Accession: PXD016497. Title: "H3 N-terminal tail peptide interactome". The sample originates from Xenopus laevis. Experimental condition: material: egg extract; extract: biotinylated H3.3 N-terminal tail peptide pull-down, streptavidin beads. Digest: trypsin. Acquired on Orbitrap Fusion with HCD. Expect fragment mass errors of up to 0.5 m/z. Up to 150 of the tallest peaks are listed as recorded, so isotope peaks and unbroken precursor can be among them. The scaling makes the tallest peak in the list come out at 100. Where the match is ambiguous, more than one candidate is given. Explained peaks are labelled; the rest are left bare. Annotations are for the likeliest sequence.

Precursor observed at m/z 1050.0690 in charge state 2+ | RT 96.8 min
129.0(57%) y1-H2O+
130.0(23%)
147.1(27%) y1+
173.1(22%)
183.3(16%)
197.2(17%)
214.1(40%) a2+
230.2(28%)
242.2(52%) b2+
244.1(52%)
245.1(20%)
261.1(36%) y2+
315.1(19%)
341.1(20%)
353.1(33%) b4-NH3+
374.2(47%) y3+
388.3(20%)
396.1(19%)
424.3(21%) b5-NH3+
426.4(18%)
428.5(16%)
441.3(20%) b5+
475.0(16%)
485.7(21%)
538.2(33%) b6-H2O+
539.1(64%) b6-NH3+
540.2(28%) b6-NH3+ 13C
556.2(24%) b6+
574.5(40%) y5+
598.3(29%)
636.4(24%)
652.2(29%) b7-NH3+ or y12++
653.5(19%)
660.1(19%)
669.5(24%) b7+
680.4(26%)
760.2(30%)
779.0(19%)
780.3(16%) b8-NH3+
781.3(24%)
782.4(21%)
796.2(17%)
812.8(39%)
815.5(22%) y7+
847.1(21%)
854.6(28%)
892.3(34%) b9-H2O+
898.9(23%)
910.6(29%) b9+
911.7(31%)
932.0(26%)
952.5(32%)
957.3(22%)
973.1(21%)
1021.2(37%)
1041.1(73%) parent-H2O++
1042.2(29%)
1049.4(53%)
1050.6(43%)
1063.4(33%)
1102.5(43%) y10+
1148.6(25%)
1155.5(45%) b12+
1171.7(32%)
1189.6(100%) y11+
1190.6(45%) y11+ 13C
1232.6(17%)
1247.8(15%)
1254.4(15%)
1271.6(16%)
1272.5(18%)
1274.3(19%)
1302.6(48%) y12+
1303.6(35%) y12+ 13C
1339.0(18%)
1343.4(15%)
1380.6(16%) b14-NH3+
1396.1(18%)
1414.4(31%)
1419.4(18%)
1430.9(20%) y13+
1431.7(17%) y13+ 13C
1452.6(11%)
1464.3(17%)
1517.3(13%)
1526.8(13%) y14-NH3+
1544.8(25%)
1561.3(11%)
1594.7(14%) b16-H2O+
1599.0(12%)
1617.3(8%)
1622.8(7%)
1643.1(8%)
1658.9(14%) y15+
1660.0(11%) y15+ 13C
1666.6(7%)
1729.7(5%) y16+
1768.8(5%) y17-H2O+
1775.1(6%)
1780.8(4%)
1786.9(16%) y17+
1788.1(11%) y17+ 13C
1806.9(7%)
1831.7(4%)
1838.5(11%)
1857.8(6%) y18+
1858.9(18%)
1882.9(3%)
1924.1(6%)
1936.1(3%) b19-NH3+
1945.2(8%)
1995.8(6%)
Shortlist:
* QLAGADLQISASELQSILNK: 99%
Theoretical neutral mass: 2098.1270 Da; Share of listed intensity explained: 46%; Cleavages seen: 15 of 19; Source protein: Calpain-1 catalytic subunit (MGC81785, Q6AX93); Order taken from the database: Q1-L2, A11-S12, L14-Q15, S16-I17